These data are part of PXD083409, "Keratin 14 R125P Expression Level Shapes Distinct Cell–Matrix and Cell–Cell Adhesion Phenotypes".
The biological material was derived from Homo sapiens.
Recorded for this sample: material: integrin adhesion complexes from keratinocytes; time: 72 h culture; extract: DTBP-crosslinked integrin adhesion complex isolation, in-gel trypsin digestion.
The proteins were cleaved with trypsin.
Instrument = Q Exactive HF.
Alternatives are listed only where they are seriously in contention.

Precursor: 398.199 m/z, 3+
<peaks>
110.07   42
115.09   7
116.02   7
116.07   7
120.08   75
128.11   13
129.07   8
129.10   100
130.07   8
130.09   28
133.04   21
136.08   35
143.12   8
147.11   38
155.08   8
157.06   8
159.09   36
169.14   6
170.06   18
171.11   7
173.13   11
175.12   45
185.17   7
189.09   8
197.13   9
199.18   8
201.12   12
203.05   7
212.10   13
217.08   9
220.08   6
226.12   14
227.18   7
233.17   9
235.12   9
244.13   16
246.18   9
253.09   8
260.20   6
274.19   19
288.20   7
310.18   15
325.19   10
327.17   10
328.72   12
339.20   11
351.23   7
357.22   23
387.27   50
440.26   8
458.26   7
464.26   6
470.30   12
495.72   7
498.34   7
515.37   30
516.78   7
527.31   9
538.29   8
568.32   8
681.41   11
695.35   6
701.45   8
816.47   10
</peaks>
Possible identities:
1. C(cam)SEDWKLVR - almost certain, 99%
Mods: carbamidomethylation on C1 | Molecular formula: C51H81N15O16S | Explained intensity: 25% | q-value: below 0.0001 | Neutral mass: 1191.575 Da | Order not shown by the fragments: S2-E3
Interpreted peaks: {"133.04": "a1", "159.09": "immonium W", "175.12": "y1", "220.08": "a2", "274.19": "y2", "351.23": "y5++", "387.27": "y3", "464.26": "y7-H2O++", "498.34": "y4-NH3", "515.37": "y4", "516.78": "y8++", "701.45": "y5", "816.47": "y6"}